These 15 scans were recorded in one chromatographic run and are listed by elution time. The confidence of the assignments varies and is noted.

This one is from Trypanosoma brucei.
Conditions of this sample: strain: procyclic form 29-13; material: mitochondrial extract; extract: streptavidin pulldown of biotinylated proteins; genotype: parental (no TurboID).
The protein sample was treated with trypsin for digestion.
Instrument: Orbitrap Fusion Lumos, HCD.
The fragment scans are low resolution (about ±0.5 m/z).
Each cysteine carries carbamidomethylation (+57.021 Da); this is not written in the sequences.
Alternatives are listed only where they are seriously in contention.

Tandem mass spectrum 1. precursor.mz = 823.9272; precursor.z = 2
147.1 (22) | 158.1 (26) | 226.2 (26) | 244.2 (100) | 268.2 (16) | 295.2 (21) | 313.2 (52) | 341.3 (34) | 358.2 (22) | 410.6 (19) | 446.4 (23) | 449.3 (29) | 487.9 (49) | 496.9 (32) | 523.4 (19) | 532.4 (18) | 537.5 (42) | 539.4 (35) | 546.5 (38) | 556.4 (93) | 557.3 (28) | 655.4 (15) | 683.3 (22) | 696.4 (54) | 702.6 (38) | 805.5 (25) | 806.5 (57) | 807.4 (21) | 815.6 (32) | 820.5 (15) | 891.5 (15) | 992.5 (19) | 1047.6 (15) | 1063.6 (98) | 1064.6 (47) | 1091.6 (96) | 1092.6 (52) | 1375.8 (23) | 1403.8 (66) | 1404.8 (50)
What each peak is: 147.1 y(1), 244.2 y(2), 358.2 y(3), 556.4 y(5), 655.4 y(6), 449.3 b(3), 683.3 b(5), 820.5 b(6), 891.5 b(7), 446.4 b(7)^2, 992.5 b(8), 496.9 b(8)^2, 1091.6 b(9), 1403.8 b(12), 702.6 b(12)^2, 226.2 y(2)-H2O, 341.3 y(3)-NH3, 539.4 y(5)-NH3, 1375.8 a(12), 557.3 y(5) iso1, 1092.6 b(9) iso1, 1404.8 b(12) iso1
Interpretation: (ac)-SYRPHHATVPTNPK
Confidence in the match: 99%

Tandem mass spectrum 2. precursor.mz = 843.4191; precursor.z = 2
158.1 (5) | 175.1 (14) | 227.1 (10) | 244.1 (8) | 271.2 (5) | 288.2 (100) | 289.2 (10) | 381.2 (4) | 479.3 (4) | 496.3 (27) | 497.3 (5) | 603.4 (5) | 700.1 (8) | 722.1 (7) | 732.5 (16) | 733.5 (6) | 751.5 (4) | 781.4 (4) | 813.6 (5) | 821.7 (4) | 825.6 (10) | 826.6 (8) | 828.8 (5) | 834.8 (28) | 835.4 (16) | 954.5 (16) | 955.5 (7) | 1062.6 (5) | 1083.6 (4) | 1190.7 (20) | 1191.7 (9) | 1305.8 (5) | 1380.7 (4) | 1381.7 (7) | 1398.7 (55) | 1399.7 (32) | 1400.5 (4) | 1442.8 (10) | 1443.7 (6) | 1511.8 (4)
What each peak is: 175.1 y(1), 288.2 y(2), 603.4 y(5), 732.5 y(6), 1062.6 y(9), 1190.7 y(10), 1305.8 y(11), 1442.8 y(12), 722.1 y(12)^2, 244.1 b(2), 381.2 b(3), 496.3 b(4), 954.5 b(8), 1083.6 b(9), 1398.7 b(12), 700.1 b(12)^2, 1511.8 b(13), 271.2 y(2)-NH3, 227.1 b(2)-NH3, 479.3 b(4)-NH3, 1380.7 b(12)-H2O, 1381.7 b(12)-NH3, 834.8 parent-H2O^2, 497.3 b(4) iso1, 733.5 y(6) iso1, 955.5 b(8) iso1, 1191.7 y(10) iso1, 1399.7 b(12) iso1, 1443.7 y(12) iso1
Interpretation: SRHDKTNDELSDLR
Confidence in the match: 99%

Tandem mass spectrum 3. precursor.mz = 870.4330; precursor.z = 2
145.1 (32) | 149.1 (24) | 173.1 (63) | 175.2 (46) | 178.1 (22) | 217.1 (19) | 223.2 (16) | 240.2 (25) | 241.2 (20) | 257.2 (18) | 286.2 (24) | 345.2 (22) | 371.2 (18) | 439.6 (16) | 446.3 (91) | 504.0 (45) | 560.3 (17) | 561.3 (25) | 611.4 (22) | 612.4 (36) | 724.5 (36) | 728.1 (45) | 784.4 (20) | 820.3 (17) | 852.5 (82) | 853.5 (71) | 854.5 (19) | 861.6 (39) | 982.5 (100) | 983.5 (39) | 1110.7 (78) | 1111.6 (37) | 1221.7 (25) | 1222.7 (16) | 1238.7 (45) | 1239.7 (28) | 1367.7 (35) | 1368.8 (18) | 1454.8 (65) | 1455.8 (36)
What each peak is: 175.2 y(1), 345.2 y(3), 446.3 y(4), 561.3 y(5), 724.5 y(6), 853.5 y(7), 982.5 y(8), 1110.7 y(9), 1238.7 y(10), 1367.7 y(11), 1454.8 y(12), 728.1 y(12)^2, 784.4 y(13)^2, 820.3 y(14)^2, 173.1 b(2), 286.2 b(3), 257.2 y(2)-NH3, 1221.7 y(10)-NH3, 612.4 b(6)-H2O, 145.1 a(2), 861.6 parent-H2O^2, 854.5 y(7) iso1, 983.5 y(8) iso1, 1111.6 y(9) iso1, 1222.7 y(10)-NH3 iso1, 1239.7 y(10) iso1, 1368.8 y(11) iso1, 1455.8 y(12) iso1
Interpretation: TALSEQKEEYDTAVR
Confidence in the match: 99%

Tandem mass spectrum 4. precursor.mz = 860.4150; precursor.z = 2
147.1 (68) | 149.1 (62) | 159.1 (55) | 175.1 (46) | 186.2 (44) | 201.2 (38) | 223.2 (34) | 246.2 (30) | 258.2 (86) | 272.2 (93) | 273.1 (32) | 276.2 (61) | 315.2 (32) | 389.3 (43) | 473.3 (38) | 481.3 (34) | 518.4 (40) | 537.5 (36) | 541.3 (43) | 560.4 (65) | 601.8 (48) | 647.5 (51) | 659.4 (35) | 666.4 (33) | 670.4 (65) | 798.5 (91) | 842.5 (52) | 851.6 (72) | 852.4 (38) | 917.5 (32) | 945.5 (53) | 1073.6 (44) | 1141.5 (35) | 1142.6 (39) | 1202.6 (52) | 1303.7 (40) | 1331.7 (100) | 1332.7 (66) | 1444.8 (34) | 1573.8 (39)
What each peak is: 175.1 y(1), 276.2 y(2), 389.3 y(3), 1073.6 y(8), 537.5 y(8)^2, 258.2 b(2), 1331.7 b(10), 666.4 b(10)^2, 1444.8 b(11), 851.6 parent-H2O^2, 1332.7 b(10) iso1
Interpretation: KEEEMYMYARLTR
Confidence in the match: 90%

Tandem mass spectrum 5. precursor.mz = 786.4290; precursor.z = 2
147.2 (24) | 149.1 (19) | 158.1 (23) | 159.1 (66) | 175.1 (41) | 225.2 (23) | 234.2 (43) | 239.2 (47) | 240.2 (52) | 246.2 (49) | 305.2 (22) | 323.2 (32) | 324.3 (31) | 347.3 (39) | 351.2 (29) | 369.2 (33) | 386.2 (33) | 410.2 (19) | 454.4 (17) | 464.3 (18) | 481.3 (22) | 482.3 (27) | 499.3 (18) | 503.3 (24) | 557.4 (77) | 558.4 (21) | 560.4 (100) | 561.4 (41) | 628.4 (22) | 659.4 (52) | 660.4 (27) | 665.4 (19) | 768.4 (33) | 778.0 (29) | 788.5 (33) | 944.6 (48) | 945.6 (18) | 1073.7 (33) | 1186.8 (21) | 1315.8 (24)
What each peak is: 147.2 y(1), 234.2 y(2), 347.3 y(3), 557.4 y(5), 788.5 y(7), 944.6 y(9), 1073.7 y(10), 1186.8 y(11), 1315.8 y(12), 386.2 b(3), 499.3 b(4), 239.2 b(2)-H2O, 240.2 b(2)-NH3, 369.2 b(3)-NH3, 481.3 b(4)-H2O, 482.3 b(4)-NH3, 628.4 y(6) or b(5), 558.4 y(5) iso1, 945.6 y(9) iso1
Interpretation: QKELEGVCAPILSK
Confidence in the match: 99%

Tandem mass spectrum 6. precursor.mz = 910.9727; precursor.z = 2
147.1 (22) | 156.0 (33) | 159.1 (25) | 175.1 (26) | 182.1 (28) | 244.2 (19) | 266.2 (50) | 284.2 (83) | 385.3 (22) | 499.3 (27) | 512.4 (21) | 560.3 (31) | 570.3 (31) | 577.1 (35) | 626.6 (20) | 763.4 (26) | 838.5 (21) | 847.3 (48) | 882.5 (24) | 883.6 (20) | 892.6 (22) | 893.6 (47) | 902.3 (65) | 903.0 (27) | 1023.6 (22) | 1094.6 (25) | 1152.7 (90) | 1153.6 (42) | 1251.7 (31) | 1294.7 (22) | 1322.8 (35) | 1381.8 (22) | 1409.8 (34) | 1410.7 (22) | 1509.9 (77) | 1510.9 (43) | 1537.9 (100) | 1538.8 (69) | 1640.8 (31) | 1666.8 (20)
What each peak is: 147.1 y(1), 284.2 y(2), 499.3 y(4), 570.3 y(5), 385.3 b(3), 763.4 b(6), 1023.6 b(8), 512.4 b(8)^2, 1152.7 b(9), 577.1 b(9)^2, 1251.7 b(10), 626.6 b(10)^2, 1322.8 b(11), 1409.8 b(12), 1537.9 b(13), 266.2 y(2)-H2O, 892.6 b(7)-H2O, 882.5 a(7), 1294.7 a(11), 1381.8 a(12), 902.3 parent-H2O^2, 1153.6 b(9) iso1, 1410.7 b(12) iso1, 1538.8 b(13) iso1
Interpretation: RVEYSQFLEVASQHK
Confidence in the match: 99%

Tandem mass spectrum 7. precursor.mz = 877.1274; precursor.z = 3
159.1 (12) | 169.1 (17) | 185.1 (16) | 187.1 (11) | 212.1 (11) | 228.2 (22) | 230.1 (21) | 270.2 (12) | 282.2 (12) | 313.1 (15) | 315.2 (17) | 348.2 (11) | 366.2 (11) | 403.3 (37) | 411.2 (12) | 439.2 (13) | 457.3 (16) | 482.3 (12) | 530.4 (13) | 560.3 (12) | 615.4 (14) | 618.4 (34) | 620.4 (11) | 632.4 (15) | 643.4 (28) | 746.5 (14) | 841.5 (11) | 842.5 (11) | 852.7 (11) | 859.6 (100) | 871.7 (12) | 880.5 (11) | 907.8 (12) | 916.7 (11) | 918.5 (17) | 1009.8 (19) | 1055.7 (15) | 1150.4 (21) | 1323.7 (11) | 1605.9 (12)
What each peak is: 618.4 y(6), 746.5 y(7), 918.5 y(9), 1055.7 y(10), 620.4 y(12)^2, 852.7 y(16)^2, 916.7 y(17)^2, 1009.8 y(19)^2, 1150.4 y(22)^2, 230.1 b(2), 187.1 y(2)-NH3, 315.2 y(3)-H2O, 403.3 y(4)-NH3, 212.1 b(2)-H2O, 313.1 b(3)-H2O, 411.2 b(4)-NH3, 482.3 b(5)-NH3
Interpretation: QTTPALSVQVSDYALHTAKPTSEGK
Confidence in the match: 90%

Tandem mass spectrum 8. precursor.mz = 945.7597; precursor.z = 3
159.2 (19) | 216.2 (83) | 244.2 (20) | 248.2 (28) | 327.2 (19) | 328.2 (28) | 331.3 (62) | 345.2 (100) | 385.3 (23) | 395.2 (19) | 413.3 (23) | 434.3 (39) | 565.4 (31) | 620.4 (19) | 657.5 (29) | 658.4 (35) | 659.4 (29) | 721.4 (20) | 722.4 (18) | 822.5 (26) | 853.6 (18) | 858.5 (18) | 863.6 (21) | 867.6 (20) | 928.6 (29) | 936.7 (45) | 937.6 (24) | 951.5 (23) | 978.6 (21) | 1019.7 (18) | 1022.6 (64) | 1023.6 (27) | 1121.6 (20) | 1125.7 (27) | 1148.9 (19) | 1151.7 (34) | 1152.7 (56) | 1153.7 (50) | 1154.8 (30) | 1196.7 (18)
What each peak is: 248.2 y(2), 434.3 y(3), 565.4 y(4), 822.5 y(6), 951.5 y(7), 1022.6 y(8), 1121.6 y(9), 1125.7 y(19)^2, 216.2 b(2), 345.2 b(3), 327.2 b(3)-H2O, 328.2 b(3)-NH3, 853.6 b(8)-NH3, 159.2 immonium W, 1023.6 y(8) iso1
Interpretation: TNEIQNVAMHDGEM(ox)QVAEEQMWTK
Confidence in the match: 60%
Alternatives: TNEIQNVAM(ox)HDGEMQVAEEQMWTK (confidence 30%)

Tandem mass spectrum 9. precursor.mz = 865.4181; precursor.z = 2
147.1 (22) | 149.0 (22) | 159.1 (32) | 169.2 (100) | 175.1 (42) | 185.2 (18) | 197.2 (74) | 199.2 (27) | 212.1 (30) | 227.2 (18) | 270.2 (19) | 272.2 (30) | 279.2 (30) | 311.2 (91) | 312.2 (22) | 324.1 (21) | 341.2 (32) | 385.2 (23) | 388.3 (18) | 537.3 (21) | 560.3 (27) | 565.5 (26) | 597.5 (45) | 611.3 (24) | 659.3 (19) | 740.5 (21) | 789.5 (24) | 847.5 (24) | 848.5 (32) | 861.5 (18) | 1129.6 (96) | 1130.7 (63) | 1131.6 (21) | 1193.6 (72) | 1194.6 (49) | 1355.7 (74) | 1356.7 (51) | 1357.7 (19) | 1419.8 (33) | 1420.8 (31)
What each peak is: 175.1 y(1), 611.3 y(5), 740.5 y(6), 1193.6 y(10), 597.5 y(10)^2, 1419.8 y(12), 197.2 b(2), 311.2 b(3), 537.3 b(5), 169.2 a(2), 1194.6 y(10) iso1, 1420.8 y(12) iso1
Interpretation: PVNPEPQDLEAM(ox)FAR
Confidence in the match: 90%

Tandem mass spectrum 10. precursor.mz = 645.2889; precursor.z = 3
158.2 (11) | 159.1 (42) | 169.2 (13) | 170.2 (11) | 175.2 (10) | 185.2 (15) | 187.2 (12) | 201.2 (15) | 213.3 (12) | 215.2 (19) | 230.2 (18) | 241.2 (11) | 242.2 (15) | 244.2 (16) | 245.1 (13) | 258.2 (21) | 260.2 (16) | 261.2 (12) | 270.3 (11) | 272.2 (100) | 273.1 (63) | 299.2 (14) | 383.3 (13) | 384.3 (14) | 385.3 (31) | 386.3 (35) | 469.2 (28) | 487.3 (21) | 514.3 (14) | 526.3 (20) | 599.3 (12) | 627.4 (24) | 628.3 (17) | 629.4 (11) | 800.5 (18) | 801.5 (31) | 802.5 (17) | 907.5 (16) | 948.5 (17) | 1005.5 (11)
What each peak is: 383.3 y(3), 514.3 y(4), 907.5 y(7), 258.2 b(2), 230.2 a(2), 159.1 immonium W
Interpretation: WAYYNDTLDYDMHVK
Confidence in the match: 90%

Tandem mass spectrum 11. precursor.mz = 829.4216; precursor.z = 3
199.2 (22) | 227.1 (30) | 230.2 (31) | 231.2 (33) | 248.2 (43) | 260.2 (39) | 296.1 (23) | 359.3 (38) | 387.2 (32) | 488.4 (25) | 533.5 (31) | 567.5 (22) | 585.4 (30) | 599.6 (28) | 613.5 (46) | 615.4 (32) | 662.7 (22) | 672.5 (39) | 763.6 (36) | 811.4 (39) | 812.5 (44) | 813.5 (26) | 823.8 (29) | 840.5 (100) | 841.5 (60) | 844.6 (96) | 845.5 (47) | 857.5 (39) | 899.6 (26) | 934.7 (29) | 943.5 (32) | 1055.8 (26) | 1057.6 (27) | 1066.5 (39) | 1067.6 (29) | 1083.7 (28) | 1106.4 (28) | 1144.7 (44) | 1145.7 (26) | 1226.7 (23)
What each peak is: 260.2 y(2), 359.3 y(3), 488.4 y(4), 672.5 y(6), 844.6 y(8), 943.5 y(9), 1057.6 y(10), 1144.7 y(11), 1106.4 y(20)^2, 857.5 b(7), 1083.7 b(9), 840.5 b(7)-NH3, 1066.5 b(9)-NH3, 934.7 b(17)-H2O^2, 1055.8 b(19)-H2O^2, 248.2 a(2), 1226.7 y(12)-NH3 or b(10)-NH3, 823.8 parent-H2O^3, 841.5 b(7)-NH3 iso1, 845.5 y(8) iso1, 1067.6 b(9)-NH3 iso1, 1145.7 y(11) iso1
Interpretation: QFAERPQPECVSNVGDALEVLK
Confidence in the match: 99%

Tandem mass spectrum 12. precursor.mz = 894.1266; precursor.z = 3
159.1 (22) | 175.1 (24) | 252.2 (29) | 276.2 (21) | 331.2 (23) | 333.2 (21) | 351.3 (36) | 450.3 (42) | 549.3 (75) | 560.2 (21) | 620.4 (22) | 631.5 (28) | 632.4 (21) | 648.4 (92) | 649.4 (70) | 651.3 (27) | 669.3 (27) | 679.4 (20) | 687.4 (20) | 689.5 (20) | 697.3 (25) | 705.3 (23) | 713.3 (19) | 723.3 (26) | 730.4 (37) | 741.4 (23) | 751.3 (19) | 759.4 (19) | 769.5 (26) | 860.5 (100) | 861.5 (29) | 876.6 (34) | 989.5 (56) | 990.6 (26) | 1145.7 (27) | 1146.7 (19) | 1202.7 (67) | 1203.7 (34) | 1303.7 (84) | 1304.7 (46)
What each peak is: 175.1 y(1), 276.2 y(2), 649.4 y(5), 860.5 y(7), 989.5 y(8), 1145.7 y(10), 1202.7 y(11), 1303.7 y(12), 252.2 b(2), 351.3 b(3), 450.3 b(4), 549.3 b(5), 648.4 b(6), 689.5 b(14)^2, 333.2 b(3)-H2O, 620.4 a(6), 861.5 y(7) iso1, 990.6 y(8) iso1, 1203.7 y(11) iso1, 1304.7 y(12) iso1
Interpretation: HNVVVVPFGGGTNVTGGVEPNPFETR
Confidence in the match: 99%

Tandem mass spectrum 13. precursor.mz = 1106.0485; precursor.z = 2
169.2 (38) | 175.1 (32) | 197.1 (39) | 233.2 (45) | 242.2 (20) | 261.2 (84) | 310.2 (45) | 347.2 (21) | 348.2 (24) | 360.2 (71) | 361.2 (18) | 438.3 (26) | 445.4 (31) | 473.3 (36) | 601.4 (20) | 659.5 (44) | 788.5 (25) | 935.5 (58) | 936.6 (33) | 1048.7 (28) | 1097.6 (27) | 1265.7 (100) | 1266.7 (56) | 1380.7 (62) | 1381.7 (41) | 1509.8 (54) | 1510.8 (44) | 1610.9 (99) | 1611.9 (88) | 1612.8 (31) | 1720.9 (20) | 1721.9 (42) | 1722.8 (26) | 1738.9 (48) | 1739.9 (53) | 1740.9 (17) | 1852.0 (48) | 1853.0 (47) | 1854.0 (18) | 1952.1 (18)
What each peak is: 175.1 y(1), 659.5 y(6), 788.5 y(7), 935.5 y(8), 1048.7 y(9), 1265.7 y(11), 1380.7 y(12), 1509.8 y(13), 1610.9 y(14), 1738.9 y(15), 1852.0 y(16), 261.2 b(2), 360.2 b(3), 473.3 b(4), 601.4 b(5), 1720.9 y(15)-H2O, 1721.9 y(15)-NH3, 233.2 a(2), 445.4 a(4), 361.2 b(3) iso1, 936.6 y(8) iso1, 1266.7 y(11) iso1, 1381.7 y(12) iso1, 1510.8 y(13) iso1, 1611.9 y(14) iso1, 1722.8 y(15)-NH3 iso1, 1739.9 y(15) iso1, 1853.0 y(16) iso1
Interpretation: YPVLQTEDGCIFESNAIVR
Confidence in the match: 99%

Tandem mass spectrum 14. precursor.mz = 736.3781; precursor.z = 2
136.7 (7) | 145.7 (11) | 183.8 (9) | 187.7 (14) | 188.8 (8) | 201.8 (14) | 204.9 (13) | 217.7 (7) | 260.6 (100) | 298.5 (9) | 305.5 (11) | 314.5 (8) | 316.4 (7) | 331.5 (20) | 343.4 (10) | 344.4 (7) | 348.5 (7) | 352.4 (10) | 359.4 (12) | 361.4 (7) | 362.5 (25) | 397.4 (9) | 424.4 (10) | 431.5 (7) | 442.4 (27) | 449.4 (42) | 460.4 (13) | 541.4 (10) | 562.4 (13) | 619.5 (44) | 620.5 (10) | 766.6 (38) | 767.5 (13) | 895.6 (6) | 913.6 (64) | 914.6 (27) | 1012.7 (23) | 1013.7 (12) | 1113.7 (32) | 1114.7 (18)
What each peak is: 305.5 y(3), 362.5 y(4), 449.4 y(5), 562.4 y(6), 619.5 y(7), 766.6 y(8), 913.6 y(9), 1012.7 y(10), 1113.7 y(11), 359.4 b(4), 460.4 b(5), 431.5 y(5)-H2O, 895.6 y(9)-H2O, 442.4 b(5)-H2O, 541.4 b(6)-H2O, 620.5 y(7) iso1, 767.5 y(8) iso1, 914.6 y(9) iso1, 1013.7 y(10) iso1, 1114.7 y(11) iso1
Interpretation: SGDVTVFFGLSGTGK
Confidence in the match: 99%

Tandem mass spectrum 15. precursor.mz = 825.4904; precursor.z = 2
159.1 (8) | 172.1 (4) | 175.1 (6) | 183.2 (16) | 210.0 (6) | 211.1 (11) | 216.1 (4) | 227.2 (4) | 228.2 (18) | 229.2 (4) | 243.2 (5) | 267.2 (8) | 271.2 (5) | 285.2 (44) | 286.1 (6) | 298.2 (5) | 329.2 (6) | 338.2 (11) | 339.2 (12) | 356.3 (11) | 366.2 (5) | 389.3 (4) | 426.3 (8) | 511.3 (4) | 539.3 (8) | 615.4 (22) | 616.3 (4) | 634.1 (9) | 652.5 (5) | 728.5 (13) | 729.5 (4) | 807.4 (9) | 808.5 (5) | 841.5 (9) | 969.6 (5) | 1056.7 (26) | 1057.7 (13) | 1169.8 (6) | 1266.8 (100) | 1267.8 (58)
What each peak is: 175.1 y(1), 389.3 y(3), 615.4 y(5), 728.5 y(6), 841.5 y(7), 969.6 y(8), 1056.7 y(9), 1169.8 y(10), 1266.8 y(11), 634.1 y(11)^2, 228.2 b(2), 285.2 b(3), 271.2 y(2)-NH3, 210.0 b(2)-H2O, 211.1 b(2)-NH3, 267.2 b(3)-H2O, 366.2 b(4)-H2O, 356.3 a(4), 616.3 y(5) iso1, 729.5 y(6) iso1, 1057.7 y(9) iso1, 1267.8 y(11) iso1
Interpretation: INGVPISQILPETLR
Confidence in the match: 99%